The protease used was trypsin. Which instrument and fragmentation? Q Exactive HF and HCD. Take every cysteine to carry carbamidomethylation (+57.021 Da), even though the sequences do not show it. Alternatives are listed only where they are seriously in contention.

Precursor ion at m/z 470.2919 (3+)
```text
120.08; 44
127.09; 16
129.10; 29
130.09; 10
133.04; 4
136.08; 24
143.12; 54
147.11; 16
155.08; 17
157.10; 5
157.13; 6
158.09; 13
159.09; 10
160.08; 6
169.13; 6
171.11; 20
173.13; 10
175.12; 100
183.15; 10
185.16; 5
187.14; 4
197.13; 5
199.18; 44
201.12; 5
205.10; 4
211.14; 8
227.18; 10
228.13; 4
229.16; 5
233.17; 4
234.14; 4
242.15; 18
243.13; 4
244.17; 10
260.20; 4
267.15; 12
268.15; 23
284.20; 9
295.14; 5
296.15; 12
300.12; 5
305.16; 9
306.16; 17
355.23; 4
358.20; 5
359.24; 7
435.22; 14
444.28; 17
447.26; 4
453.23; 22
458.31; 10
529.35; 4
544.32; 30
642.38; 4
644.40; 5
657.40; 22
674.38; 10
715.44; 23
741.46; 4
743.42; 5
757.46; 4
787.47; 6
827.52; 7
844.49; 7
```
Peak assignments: 175.12 y1 +R | 359.24 y3 +AI | 458.31 y4 +V | 741.46 y7 +PSV | 171.11 b2 +GI | 158.09 y1-NH3 | 143.12 a2 | 284.20 internal VAI
Best match: GIVLREPSVVAIR [99%]
Mods: none | Formula: C63H113N19O17 | Error: -1.6 ppm | Order not fixed by the main ion series: G1-I2, V3-E6, P7-V9, A11-I12